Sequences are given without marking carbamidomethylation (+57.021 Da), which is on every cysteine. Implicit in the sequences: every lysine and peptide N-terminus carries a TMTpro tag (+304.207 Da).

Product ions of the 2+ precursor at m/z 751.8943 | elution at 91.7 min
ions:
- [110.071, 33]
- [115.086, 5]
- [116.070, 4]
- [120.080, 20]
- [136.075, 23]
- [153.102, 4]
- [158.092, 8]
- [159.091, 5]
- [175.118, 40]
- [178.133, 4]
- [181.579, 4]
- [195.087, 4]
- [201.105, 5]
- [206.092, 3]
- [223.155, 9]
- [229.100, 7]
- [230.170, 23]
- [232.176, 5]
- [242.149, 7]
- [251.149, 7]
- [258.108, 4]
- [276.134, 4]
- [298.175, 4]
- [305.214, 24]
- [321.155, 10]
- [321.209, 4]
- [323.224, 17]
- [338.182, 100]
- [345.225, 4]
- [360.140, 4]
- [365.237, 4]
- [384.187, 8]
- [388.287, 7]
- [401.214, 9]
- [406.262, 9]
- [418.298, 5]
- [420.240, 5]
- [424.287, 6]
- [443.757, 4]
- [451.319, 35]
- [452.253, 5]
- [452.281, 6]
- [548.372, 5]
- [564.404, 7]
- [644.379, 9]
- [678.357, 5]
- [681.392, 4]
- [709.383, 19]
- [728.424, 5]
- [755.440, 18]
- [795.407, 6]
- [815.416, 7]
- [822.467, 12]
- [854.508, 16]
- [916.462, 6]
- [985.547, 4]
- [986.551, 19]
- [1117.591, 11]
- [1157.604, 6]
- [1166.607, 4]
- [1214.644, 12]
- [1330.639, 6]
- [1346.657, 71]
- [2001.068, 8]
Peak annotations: 120.08 -> immonium F, 136.08 -> immonium Y, 158.09 -> y1-NH3, 175.12 -> y1, 305.21 -> cleaved tag, 321.16 -> y2-NH3, 338.18 -> y2, 424.29 -> a1, 452.28 -> b1, 681.39 -> a3, 709.38 -> b3, 822.47 -> b4
Match: FQELVEDYR
Match confidence: high, 98%
PTMs: only the fixed ones
Formula: C62[13C]7H104N14[15N]2O21
Theoretical neutral mass: 1501.7737 Da
Cleavages seen: 5 of 8
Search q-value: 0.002
Protein match: Histone acetyltransferase type B catalytic subunit (Hat1, Q8BY71)
Protein positions: 399-407
Taxon: Mus musculus
Neutral mass: 1501.774 Da
Order not shown by the fragments: Q2-E3, V5-D7

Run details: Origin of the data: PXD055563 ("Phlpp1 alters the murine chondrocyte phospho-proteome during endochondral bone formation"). The sample under study is from Mus musculus. Experimental condition: material: chondrocytes; extract: total protein (unenriched); fraction: 10. The proteins had been digested by trypsin. Instrument used: Orbitrap Fusion Lumos.